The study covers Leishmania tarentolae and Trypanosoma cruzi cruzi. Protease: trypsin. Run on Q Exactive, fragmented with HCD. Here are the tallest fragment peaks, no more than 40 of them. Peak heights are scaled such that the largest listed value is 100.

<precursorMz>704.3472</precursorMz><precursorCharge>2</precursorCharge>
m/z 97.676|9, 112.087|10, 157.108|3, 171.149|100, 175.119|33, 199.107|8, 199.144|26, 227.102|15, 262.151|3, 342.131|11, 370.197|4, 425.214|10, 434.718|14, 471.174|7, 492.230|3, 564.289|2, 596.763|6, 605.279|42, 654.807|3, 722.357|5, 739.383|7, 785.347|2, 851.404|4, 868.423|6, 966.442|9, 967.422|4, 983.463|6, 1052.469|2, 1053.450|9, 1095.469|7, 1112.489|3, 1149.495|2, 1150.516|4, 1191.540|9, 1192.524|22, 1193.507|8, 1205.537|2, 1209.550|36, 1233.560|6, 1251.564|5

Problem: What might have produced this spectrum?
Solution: VVPEDEGTRYSR
Chance of being right: 99%

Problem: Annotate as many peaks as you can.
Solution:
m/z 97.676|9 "?", 112.087|10 "Imm-R-17", 157.108|3 "y1-18", 171.149|100 "a2", 175.119|33 "y1", 199.107|8 "int PE-28", 199.144|26 "b2", 227.102|15 "int PE", 262.151|3 "y2", 342.131|11 "int PED", 370.197|4 "y6^2+", 425.214|10 "y3", 434.718|14 "y7^2+", 471.174|7 "int PEDE", 492.230|3 "y8^2+", 564.289|2 "y4-17", 596.763|6 "y10-17^2+", 605.279|42 "y10^2+", 654.807|3 "y11^2+", 722.357|5 "y6-17", 739.383|7 "y6", 785.347|2 "?", 851.404|4 "y7-17", 868.423|6 "y7", 966.442|9 "b9-17", 967.422|4 "?", 983.463|6 "?", 1052.469|2 "?", 1053.450|9 "?", 1095.469|7 "y9-17", 1112.489|3 "y9", 1149.495|2 "?", 1150.516|4 "?", 1191.540|9 "y10-18", 1192.524|22 "y10-17", 1193.507|8 "?", 1205.537|2 "?", 1209.550|36 "y10", 1233.560|6 "b11", 1251.564|5 "?"